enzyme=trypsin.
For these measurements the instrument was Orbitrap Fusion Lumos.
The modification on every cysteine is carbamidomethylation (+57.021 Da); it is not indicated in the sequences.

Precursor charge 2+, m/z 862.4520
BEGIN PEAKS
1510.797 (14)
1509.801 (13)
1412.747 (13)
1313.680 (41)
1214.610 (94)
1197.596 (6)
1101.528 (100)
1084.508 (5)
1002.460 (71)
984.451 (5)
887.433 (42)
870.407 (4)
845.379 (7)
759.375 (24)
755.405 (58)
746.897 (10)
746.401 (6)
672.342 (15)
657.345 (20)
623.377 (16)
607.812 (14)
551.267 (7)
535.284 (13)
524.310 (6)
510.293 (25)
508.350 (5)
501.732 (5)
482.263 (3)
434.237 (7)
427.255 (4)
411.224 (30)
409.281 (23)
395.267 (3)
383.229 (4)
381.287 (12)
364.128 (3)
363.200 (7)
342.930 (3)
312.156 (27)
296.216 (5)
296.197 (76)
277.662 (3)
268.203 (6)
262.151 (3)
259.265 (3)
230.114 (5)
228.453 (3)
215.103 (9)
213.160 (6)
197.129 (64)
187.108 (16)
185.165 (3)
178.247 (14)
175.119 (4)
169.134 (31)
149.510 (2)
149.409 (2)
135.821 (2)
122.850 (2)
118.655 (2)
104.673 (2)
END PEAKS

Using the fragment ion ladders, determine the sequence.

The precursor's neutral mass is 1722.889 Da, given m/z 862.4520 and charge 2+.

From the C-terminus, the y series, with water plus one proton (19.018) as its origin:
y1 175.119: +156.101 = R
y2 262.151: +87.032 = S
y3 363.200: +101.049 = T
y4 434.237: +71.037 = A
y5 535.284: +101.047 = T
y6 672.342: +137.058 = H
y7 759.375: +87.033 = S
y8 887.433: +128.058 = Q
y9 1002.460: +115.027 = D
y10 1101.528: +99.068 = V
y11 1214.610: +113.082 = L/I
y12 1313.680: +99.070 = V
y13 1412.747: +99.067 = V
y14 1509.801: +97.054 = P
Last y ion to MH+: 214.10 = tentatively D + V, order unknown

b ions in order from the N-terminus, measured from a proton (1.007):
b2 215.103: +214.096 = tentatively D + V, order unknown
b3 312.156: +97.053 = P
b4 411.224: +99.068 = V
b5 510.293: +99.069 = V
b6 623.377: +113.084 = L/I

These singly charged ions give only part of the sequence: {214.096}PVVLVDQSHTATSR. Each L may be isoleucine.

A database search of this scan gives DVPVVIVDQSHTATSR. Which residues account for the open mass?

214.096: DV, 214.095 by calculation
The whole peptide comes to 1722.890 Da, against 1722.889 measured.

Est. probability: 0.99
Fragment matches:
mz,ion
169.134,int(VP-CO)
175.119,y1
185.165,int(VI-CO)
187.108,a2
197.129,int(VP)
213.160,int(VI)
215.103,b2
262.151,y2
296.197,int(VPV)
312.156,b3
363.200,y3
383.229,a4
395.267,int(VPVV)
409.281,int(PVVI)
411.224,b4
427.255,int(VIVD)
434.237,y4
501.732,y9 2+
508.350,int(PVVIV)
510.293,b5
535.284,y5
551.267,y10 2+
607.812,y11 2+
623.377,b6
657.345,y12 2+
672.342,y6
746.401,y14-H2O 2+
746.897,y14-NH3 2+
755.405,y14 2+
759.375,y7
870.407,y8-NH3
887.433,y8
984.451,y9-H2O
1002.460,y9
1084.508,y10-NH3
1101.528,y10
1197.596,y11-NH3
1214.610,y11
1313.680,y12
1412.747,y13
1509.801,y14
1510.797,y14 isotope